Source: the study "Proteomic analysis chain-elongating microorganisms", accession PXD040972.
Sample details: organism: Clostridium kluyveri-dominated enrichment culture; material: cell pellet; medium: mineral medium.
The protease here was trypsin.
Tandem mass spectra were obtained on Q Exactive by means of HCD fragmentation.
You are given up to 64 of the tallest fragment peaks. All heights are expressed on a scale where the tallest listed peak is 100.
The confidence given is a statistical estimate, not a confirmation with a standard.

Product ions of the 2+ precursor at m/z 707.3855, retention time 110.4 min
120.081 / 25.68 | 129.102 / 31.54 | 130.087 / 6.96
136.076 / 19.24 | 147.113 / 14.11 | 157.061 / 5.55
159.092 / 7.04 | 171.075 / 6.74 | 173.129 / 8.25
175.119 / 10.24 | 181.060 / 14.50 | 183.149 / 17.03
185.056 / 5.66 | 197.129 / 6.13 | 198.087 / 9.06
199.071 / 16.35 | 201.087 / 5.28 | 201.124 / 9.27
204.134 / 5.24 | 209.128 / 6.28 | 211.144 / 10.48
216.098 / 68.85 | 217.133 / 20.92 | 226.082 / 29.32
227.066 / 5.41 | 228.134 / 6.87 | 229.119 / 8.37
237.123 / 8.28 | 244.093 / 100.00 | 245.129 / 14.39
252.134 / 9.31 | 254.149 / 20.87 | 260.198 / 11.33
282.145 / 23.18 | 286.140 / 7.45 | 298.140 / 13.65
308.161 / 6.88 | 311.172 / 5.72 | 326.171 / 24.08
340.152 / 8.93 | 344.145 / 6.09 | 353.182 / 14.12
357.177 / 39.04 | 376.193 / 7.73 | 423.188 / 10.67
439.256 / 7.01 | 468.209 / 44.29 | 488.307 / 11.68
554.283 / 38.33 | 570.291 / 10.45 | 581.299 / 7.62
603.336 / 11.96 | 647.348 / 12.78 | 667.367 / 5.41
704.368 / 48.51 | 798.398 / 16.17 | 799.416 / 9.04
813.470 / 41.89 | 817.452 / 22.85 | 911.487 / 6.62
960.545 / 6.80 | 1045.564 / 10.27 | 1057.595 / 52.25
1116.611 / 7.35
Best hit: NEIPFPIN(deam)LDIK, probability 0.99
Mass error: +0.9 ppm
Bond coverage: 8 of 11
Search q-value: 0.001
Precursor neutral mass: 1412.756 Da
Residues whose order the peaks leave open: N1-E2, P6-I7, L9-D10
Matched peaks: 244.093 [b2], 216.098 [a2], 1057.595 [y9], 813.470 [y7], 357.177 [b3], 554.283 [internal PIN(deam)LD], 129.102 [y1-H2O], 226.082 [b2-H2O], 120.081 [F immonium], 326.171 [internal PIN(deam)], 217.133 [internal PF-CO], 183.149 [internal IP-CO], 245.129 [internal PF], 147.113 [y1], 603.336 [y5], 488.307 [y4], 260.198 [y2], 211.144 [internal IP], 570.291 [internal PFPIN(deam)], 201.124 [internal IN(deam)-CO], 340.152 [b3-NH3], 229.119 [internal IN(deam)], 439.256 [internal PIN(deam)L], 130.087 [y1-NH3], 960.545 [y8], 344.145 [internal N(deam)LD], 227.066 [b2-NH3], 667.367 [internal PIN(deam)LDI]